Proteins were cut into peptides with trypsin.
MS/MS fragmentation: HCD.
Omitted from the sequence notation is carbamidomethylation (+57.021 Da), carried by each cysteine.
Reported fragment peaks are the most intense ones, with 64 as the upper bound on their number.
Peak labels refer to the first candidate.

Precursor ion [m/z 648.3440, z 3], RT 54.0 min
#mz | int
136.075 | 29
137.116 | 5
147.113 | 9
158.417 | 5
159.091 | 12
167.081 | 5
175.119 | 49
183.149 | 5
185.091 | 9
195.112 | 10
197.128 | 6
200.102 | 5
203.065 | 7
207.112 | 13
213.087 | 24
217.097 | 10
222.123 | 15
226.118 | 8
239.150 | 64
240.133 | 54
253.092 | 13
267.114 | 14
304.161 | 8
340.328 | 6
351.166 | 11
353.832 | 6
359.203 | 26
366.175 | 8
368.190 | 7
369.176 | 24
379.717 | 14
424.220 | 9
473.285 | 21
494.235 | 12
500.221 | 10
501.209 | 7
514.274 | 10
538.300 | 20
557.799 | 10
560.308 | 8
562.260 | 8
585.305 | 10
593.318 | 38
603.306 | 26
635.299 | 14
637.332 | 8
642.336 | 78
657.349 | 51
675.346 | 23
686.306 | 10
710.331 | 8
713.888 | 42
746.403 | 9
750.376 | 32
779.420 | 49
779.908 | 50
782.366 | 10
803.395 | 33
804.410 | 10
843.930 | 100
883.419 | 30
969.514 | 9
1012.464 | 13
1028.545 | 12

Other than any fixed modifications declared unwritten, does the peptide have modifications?
No, there is none to report.

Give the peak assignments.
* 843.93 = y14(2+)
* 642.34 = prec-18(3+)
* 239.15 = b2-18
* 240.13 = b2-17
* 657.35 = y11(2+)
* 175.12 = y1
* 779.42 = y13(2+)
* 713.89 = y12(2+)
* 593.32 = y10(2+)
* 369.18 = b3-17
* 473.29 = y4
* 379.72 = y6(2+)
* 557.80 = y9(2+)
* 500.22 = b4-17
* 585.31 = y5-17
* 969.51 = y8-17
* 185.09 = b3-17(2+)
* 368.19 = b3-18
* 200.10 = QA internal

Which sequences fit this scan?
QKEMLQAQLDREAQVR (confidence 99%)

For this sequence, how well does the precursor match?
Theory gives m/z 648.3424; the error is then +2.4 ppm.

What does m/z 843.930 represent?
The peak at m/z 843.930 is y14(2+): the last 14 residues (EMLQAQLDREAQVR), charge 2+.